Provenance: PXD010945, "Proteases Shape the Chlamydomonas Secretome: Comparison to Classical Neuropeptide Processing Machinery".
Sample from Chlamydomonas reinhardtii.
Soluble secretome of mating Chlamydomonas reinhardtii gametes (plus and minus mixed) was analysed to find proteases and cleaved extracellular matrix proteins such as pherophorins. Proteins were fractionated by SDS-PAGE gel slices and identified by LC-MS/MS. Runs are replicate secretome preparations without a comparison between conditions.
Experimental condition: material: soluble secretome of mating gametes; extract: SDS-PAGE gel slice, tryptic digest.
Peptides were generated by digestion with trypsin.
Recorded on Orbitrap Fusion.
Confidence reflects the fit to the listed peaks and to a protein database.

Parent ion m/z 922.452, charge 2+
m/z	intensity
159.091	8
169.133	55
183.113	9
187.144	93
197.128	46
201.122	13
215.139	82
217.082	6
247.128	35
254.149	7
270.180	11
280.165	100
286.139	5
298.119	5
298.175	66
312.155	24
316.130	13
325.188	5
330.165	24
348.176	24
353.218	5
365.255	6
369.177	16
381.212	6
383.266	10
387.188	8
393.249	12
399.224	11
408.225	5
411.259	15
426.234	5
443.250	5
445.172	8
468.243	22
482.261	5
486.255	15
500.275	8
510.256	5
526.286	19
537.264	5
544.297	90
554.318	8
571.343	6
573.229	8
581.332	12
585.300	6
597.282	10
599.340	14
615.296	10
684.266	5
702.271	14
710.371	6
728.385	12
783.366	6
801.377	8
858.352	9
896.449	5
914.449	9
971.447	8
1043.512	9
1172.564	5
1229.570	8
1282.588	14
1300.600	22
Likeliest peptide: LSELGVEWEEGAPVTLD (firm, 99%)
PTMs: none
Molecular formula: C82H126N18O30
Matched intensity: 55%
Bond coverage: 13 of 16
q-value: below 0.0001
Organism: Chlamydomonas reinhardtii
Order not fixed by the main ion series: L1-S2, P13-V14, L16-D17
Interpreted peaks: internal-PVT-H2O (280.165); y5+ (544.297); internal-PVT (298.175); y2+ (247.128); b3-H2O+ (312.155); y3+ (348.176); b3+ (330.165); b12+ (1300.600); y5-H2O+ (526.286); internal-PVTL (411.259); b12-H2O+ (1282.588); b6+ (599.340); b2+ (201.122); b6-H2O+ (581.332); b7+ (728.385); internal-LGV (270.180); internal-ELGV (399.224); b8+ (914.449); b9+ (1043.512); b2-H2O+ (183.113); internal-EWE (445.172); b11+ (1229.570); b5+ (500.275); Imm-W (159.091); internal-SELG (387.188); a6+ (571.343); b7-H2O+ (710.371); b8-H2O+ (896.449); internal-GVE (286.139); b4+ (443.250); b10+ (1172.564); b5-H2O+ (482.261); internal-GAPV (325.188)